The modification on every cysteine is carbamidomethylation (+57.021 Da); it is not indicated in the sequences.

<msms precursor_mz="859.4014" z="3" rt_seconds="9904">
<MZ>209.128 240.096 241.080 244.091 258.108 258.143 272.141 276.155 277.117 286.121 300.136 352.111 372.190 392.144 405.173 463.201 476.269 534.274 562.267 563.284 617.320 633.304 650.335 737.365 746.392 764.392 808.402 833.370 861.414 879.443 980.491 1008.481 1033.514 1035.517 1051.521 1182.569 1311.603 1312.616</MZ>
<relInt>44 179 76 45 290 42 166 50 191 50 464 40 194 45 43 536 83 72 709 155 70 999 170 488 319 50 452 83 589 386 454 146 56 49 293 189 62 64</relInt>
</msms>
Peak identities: 276.155: y(2) +EK | 476.269: y(4) +SL | 650.335: y(6) +SS | 737.365: y(7) +S | 808.402: y(8) +A | 879.443: y(9) +A | 980.491: y(10) +T | 1051.521: y(11) +A | 1182.569: y(12) +M | 1311.603: y(13) +E | 300.136: b(2) +(+26)-LC | 463.201: b(3) +Y | 562.267: b(4) +V | 633.304: b(5) +A | 746.392: b(6) +L | 861.414: b(7) +D | 1008.481: b(8) +F | 258.143: y(2)-H2O | 1033.514: y(11)-H2O | 272.141: a(2) | 534.274: a(4) | 240.096: int(EQ-H2O) | 258.108: int(EQ) | 277.117: int(FE) | 392.144: int(DFE) | 405.173: int(FEQ) | 1312.616: y(13) isotope
Top candidate: (+26)-LCYVALDFEQEMATAASSSSLEK (confidence 0.90)
Modified residues: an acetaldehyde adduct on the N-terminus
Calculated mass: 2575.1822 Da
Precursor mass error: +0.1 ppm
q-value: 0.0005
Measured neutral mass: 2575.182 Da
Order taken from the database: L1-C2, E9-Q10, S20-L21, E22-K23

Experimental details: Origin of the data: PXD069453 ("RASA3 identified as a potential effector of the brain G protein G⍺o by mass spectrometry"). Sample: Mus musculus. Recorded for this sample: material: whole brain lysate immunoprecipitate; treatment: anti-Gαo IP, GDP; dose: 100 µM nucleotide; extract: gel plug in-gel tryptic digest. The sample was digested using trypsin. Recorded on Q Exactive Plus.